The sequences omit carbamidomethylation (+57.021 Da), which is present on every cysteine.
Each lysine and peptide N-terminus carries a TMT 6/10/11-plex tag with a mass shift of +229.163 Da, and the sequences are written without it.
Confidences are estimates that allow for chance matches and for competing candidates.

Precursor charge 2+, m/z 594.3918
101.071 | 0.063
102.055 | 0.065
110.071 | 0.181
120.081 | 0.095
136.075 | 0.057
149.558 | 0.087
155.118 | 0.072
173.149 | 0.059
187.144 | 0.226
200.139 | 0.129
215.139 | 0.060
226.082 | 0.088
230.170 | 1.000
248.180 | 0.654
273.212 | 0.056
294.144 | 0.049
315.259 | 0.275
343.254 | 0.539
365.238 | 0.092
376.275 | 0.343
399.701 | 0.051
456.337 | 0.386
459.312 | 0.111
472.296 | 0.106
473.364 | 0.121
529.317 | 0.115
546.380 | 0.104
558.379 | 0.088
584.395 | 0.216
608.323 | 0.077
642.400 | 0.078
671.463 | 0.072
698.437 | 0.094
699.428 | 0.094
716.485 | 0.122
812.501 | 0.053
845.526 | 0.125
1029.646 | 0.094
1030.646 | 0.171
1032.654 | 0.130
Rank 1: IEGIGLK
Estimated confidence: confident
PTMs: only the fixed ones | Molecular formula: C49[13C]8H100N10[15N]2O14 | Explained intensity: 46% | Backbone bonds with an ion: 6 of 6 | Organism: Sus scrofa | Measured neutral mass: 1186.769 Da
Fragment matches: y1 at 376.275; y3 at 546.380; y5 at 716.485; y6 at 845.526; b1 at 343.254; b2 at 472.296; b3 at 529.317; b4 at 642.400; b5 at 699.428; b6 at 812.501; a1 at 315.259; Imm-E at 102.055; whole tag at 230.170

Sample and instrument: Taxonomy: Sus scrofa domesticus. Protease: trypsin. The fragmentation method was HCD, and the measurements were made on Orbitrap Fusion.